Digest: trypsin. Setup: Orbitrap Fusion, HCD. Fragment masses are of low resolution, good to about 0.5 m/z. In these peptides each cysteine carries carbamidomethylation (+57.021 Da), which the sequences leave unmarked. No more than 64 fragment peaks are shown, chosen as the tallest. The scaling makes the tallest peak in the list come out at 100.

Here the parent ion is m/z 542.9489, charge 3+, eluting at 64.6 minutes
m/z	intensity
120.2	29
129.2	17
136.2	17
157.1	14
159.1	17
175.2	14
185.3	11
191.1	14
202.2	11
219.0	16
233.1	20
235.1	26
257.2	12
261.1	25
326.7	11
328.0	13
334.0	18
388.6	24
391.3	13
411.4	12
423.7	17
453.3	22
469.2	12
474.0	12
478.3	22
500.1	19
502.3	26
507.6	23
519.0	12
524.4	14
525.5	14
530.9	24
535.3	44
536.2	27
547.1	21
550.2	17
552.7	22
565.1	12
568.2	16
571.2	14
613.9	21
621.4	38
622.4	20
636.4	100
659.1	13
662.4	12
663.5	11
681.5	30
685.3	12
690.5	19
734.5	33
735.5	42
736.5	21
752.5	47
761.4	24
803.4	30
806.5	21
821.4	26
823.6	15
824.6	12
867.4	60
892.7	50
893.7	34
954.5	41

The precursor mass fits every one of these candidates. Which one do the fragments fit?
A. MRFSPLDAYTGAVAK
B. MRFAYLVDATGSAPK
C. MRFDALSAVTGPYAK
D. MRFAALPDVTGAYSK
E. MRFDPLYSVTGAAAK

Answer: C (MRFDALSAVTGPYAK). b and y ions matched in the spectrum: 3 for A, 1 for B, 13 for C, 4 for D and 2 for E.

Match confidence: confident
Peak labels: 120.2 (immonium F) | 129.2 (y1-H2O) | 136.2 (immonium Y) | 411.4 (b7^2) | 478.3 (y4) | 535.3 (y5) | 547.1 (b10^2) | 621.4 (b5) | 622.4 (b5 13C) | 636.4 (y6) | 734.5 (b6) | 735.5 (y7) | 736.5 (y7 13C) | 806.5 (y8)